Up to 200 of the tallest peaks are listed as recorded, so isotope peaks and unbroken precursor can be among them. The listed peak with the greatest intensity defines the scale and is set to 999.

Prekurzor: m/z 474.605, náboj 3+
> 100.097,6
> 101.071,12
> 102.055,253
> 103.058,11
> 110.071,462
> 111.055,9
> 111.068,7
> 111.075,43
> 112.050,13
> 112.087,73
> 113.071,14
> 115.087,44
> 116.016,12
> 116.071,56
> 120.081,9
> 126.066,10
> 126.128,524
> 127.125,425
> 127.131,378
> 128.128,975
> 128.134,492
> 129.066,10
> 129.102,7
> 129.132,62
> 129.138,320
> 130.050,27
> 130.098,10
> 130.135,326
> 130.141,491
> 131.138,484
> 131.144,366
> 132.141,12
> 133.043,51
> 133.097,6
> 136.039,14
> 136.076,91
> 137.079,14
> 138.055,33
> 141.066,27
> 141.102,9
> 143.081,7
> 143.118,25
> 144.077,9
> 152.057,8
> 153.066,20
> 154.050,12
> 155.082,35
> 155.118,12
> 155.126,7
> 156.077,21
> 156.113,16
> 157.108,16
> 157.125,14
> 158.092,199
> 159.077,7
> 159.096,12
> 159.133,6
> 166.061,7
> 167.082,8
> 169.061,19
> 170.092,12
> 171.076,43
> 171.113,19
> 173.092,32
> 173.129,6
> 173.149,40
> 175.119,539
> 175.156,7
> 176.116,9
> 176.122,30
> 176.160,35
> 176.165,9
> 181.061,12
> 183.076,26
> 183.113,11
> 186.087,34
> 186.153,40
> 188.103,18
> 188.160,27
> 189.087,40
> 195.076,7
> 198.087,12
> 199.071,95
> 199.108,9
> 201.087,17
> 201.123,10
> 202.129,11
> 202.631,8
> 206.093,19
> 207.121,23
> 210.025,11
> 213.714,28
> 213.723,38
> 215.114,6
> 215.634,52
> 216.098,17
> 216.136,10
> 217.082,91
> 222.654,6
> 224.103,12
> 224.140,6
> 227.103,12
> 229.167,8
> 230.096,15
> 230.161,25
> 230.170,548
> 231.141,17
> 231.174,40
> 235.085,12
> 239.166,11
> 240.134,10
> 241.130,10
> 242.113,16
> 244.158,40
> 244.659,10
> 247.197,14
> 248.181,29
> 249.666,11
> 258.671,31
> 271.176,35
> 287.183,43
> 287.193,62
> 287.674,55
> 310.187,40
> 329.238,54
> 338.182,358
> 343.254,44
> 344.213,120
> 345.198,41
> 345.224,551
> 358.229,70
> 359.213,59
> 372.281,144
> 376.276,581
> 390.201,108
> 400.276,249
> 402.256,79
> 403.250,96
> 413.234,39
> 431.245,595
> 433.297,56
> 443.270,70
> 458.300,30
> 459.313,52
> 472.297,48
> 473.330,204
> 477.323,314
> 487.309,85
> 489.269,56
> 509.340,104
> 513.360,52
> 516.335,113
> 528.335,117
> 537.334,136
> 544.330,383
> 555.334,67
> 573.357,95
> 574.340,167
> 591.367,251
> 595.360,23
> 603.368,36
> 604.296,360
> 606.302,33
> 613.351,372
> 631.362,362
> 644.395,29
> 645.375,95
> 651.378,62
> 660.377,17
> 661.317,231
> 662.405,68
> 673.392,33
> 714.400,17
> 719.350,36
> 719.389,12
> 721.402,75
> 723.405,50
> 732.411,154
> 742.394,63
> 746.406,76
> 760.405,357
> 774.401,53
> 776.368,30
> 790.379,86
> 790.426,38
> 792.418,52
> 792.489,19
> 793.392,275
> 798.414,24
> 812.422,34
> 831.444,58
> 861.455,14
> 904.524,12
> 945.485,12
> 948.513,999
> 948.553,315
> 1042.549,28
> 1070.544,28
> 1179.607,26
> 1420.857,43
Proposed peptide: [TMT6plex]-NSLSEANTK[TMT6plex]
Match confidence: high
PTMs: a TMT 6/10/11-plex tag on the N-terminus and a TMT 6/10/11-plex tag on K9 | Monoisotopic mass: 1420.7928 Da | Intensity explained: 53% | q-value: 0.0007
What each peak is:
mz,ion
102.055,immonium E
103.058,immonium E iso1
126.128,tag reporter
127.125,tag reporter
127.131,tag reporter
128.128,tag reporter
128.134,tag reporter
129.132,tag reporter
129.138,tag reporter
130.135,tag reporter
130.141,tag reporter
131.138,tag reporter
131.144,tag reporter
132.141,tag reporter iso1
230.161,y2-H2O++
230.170,intact tag
231.174,intact tag iso1
239.166,y2++
287.183,y3-H2O++
287.674,y3-NH3++
344.213,b1
376.276,y1
403.250,a2
413.234,b2-H2O
431.245,b2
459.313,y2-H2O
477.323,y2
516.335,a3
544.330,b3
573.357,y3-H2O
574.340,y3-NH3
591.367,y3
603.368,a4
613.351,b4-H2O
631.362,b4
644.395,y4-H2O
645.375,y4-NH3
662.405,y4
732.411,a5
742.394,b5-H2O
760.405,b5
831.444,b6
861.455,y6-NH3
945.485,b7

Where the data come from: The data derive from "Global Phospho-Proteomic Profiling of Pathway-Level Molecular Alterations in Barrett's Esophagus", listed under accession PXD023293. The material is from Homo sapiens. The sample: material: esophageal biopsy; multiplexed: Barrett's esophagus, paired adjacent normal and non-Barrett's control biopsies. Proteins were digested with trypsin. Measurements were performed with Q Exactive HF-X as the instrument. Peaks come from MaxQuant's processed lists, in which most multiply charged fragments are given as 1+.